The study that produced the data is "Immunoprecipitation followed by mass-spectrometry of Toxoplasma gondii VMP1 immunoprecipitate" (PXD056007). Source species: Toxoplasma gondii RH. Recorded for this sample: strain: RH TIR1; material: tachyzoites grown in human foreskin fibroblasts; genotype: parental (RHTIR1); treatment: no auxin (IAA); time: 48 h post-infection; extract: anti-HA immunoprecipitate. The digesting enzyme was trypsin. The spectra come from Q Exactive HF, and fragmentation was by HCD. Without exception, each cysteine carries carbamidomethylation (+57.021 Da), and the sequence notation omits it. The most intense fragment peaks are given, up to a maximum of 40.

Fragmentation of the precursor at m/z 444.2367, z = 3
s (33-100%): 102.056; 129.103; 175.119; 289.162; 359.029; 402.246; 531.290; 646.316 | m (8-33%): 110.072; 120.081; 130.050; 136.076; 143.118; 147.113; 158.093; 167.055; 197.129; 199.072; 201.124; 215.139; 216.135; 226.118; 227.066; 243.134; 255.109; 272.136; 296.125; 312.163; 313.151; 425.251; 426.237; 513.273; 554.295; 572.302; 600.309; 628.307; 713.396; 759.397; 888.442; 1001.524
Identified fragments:
mz,ion
102.056,imm(E)
158.093,y1-NH3
175.119,y1
215.139,internal IE-CO
216.135,internal SK
243.134,internal IE
272.136,y2-NH3
289.162,y2
313.151,b3-NH3
402.246,y3
425.251,b4-H2O
426.237,b4-NH3
513.273,y4-H2O
531.290,y4
554.295,b5-H2O
572.302,b5
628.307,y5-H2O
646.316,y5
759.397,y6
888.442,y7
1001.524,y8
Assignment: NSKIEIS[Formyl]ELNR (0.90)
PTMs: formylation on S7
Molecular formula: C55H95N17O21
Calculated mass: 1329.6888 Da
Error: -0.4 ppm
Backbone bonds with an ion: 8 of 10
Taxon: Homo sapiens
Precursor neutral mass: 1329.688 Da
Order taken from the database: N1-K3